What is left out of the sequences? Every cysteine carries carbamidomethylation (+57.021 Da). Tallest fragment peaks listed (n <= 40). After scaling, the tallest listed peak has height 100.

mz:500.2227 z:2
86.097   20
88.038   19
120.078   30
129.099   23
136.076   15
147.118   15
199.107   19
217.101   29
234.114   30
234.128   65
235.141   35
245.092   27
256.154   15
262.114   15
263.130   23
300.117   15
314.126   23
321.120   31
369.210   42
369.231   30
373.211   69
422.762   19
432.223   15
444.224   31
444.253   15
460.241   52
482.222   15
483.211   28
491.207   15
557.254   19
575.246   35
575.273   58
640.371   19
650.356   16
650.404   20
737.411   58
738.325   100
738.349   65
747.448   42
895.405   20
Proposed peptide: NFYDSPEK
Confidence: 0.98
Chemical formula: C45H62N10O16
Matched intensity: 38%
Cleavages seen: 4 of 7
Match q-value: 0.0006
Source protein: NADH dehydrogenase [ubiquinone] 1 beta subcomplex subunit 5, mitochondrial (NDUFB5, O43674)
Taxon: Homo sapiens
Fragment annotation: y3 (373.211); y4 (460.241); y5 (575.273); y6 (738.325); b2 (262.114); y5-H2O (557.254); b2-NH3 (245.092); a2 (234.128); int. DSP (300.117); imm F (120.078); imm Y (136.076)

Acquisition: The sample material stems from Homo sapiens. The sample: strain: induced pluripotent stem cell line 606A1, passage 46; material: cell lysate. Digest: trypsin. The data come from TripleTOF 5600.